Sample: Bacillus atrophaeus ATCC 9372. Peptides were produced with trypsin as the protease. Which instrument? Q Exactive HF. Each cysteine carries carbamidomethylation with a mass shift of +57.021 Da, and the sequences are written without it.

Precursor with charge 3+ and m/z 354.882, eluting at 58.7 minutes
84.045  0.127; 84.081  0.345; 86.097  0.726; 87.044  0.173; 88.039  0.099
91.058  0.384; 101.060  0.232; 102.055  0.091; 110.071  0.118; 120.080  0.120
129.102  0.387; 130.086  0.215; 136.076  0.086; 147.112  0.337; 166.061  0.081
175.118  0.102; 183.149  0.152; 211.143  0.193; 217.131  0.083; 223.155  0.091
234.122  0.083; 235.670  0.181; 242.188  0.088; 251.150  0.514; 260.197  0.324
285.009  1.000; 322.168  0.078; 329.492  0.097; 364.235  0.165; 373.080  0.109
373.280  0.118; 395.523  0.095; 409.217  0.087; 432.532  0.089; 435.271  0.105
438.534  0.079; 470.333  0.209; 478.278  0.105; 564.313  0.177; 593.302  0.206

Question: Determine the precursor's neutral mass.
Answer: The neutral mass is 1061.624 Da, from (m/z − 1.00728) × 3.

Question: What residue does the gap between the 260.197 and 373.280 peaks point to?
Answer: A residue mass of 113.084, that of leucine or isoleucine (L/I), matches the observed gap of 113.083.

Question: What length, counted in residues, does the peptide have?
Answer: The peptide is 9 residues long.

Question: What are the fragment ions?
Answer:
147.11	y1 +K
260.20	y2 +I
373.28	y3 +I
470.33	y4 +P
235.67	y4 2+
251.15	b2 +LH
364.24	b3 +I
478.28	b4 +N
593.30	b5 +D
129.10	y1-H2O
130.09	y1-NH3
242.19	y2-H2O
223.16	a2
183.15	int(PI-CO)
211.14	int(PI)
84.08	immonium K-NH3
86.10	immonium L/I
88.04	immonium D
110.07	immonium H

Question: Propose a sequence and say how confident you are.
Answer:
#1 LHINDPIIK (very strong)

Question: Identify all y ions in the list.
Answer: y1, y2, y3 and y4.

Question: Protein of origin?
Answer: YkuL (BATR1942_04830, A0ABM5LVZ1), residues 97 to 105.